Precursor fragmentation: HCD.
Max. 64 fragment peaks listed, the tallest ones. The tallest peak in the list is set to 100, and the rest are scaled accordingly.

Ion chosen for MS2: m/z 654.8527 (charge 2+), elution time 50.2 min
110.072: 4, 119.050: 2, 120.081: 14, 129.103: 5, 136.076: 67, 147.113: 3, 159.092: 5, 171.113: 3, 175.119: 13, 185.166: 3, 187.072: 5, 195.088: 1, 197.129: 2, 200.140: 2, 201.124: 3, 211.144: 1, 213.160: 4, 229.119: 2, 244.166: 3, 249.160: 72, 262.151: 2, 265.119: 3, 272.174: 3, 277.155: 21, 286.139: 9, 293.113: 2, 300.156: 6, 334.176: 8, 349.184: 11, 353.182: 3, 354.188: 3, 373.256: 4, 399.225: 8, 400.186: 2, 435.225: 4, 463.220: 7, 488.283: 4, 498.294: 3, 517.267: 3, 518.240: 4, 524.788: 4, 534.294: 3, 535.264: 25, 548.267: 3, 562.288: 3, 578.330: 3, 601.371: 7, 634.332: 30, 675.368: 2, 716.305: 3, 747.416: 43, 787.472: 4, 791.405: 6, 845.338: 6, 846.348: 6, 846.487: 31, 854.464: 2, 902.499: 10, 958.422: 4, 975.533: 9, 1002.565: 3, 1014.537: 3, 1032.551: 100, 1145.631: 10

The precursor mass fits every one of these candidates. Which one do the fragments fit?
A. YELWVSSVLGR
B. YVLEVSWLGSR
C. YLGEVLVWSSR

(C)
Matched fragment ions of the b and y series: 3 for A, 4 for B and 15 for C.

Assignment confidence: 0.99
Identified fragments: 136.076 [imm(Y)], 159.092 [imm(W)], 171.113 [internal-LG], 175.119 [y1], 185.166 [internal-VL-28], 187.072 [internal-GE], 201.124 [internal-EV-28], 213.160 [internal-VL], 229.119 [internal-EV], 249.160 [a2], 262.151 [y2], 277.155 [b2], 286.139 [internal-GEV], 300.156 [internal-LGE], 334.176 [b3], 349.184 [y3], 399.225 [internal-LGEV], 435.225 [a4], 463.220 [b4], 518.240 [y4-17], 534.294 [a5], 535.264 [y4], 562.288 [b5], 634.332 [y5], 675.368 [b6], 747.416 [y6], 846.487 [y7], 975.533 [y8], 1014.537 [y9-18], 1032.551 [y9], 1145.631 [y10]